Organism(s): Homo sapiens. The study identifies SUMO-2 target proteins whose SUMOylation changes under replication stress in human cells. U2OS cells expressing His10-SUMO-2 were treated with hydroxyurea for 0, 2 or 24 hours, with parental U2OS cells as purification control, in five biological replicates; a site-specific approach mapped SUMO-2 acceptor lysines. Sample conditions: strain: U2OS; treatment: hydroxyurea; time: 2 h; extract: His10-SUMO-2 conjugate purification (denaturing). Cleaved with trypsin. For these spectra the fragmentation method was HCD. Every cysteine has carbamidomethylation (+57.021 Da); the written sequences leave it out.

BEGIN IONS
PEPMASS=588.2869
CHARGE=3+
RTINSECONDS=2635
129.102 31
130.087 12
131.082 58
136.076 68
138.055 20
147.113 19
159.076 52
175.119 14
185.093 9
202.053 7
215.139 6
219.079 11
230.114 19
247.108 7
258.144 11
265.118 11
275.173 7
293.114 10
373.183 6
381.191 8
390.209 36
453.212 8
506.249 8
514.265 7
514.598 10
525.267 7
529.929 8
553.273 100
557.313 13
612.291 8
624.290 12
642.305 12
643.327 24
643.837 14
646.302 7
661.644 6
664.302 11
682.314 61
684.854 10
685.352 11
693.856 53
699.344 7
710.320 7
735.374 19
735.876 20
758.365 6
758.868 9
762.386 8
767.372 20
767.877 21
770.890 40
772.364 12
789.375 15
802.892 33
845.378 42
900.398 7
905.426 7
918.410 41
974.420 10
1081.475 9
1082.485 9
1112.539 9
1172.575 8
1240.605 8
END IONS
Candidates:
  SAAM(ox)TLNERFTSYQK: 0.99
Molecular formula: C75H119N21O26S | Calculated monoisotopic mass: 1761.8356 Da | Source protein: Bcl-2-associated transcription factor 1 (BCLAF1, Q9NYF8) | Protein positions: 623-637 | Residues the ladder does not order: S1-A2, N7-T11, S12-Y13
Interpreted peaks:
129.102 → y1-H2O
130.087 → y1-NH3
131.082 → a2
136.076 → Imm-Y
147.113 → y1
159.076 → b2
230.114 → b3
258.144 → y2-NH3
275.173 → y2
525.267 → y4
643.327 → y10 2+
684.854 → y11-H2O 2+
685.352 → y11-H2O 2+ isotope
693.856 → y11 2+
735.374 → y12-CH4SO 2+
735.876 → y12-CH4SO 2+ isotope
758.365 → y12-H2O 2+
758.868 → y12-H2O 2+ isotope
767.372 → y12 2+
767.877 → y12 2+ isotope
770.890 → y13-CH4SO 2+
802.892 → y13 2+
1172.575 → y9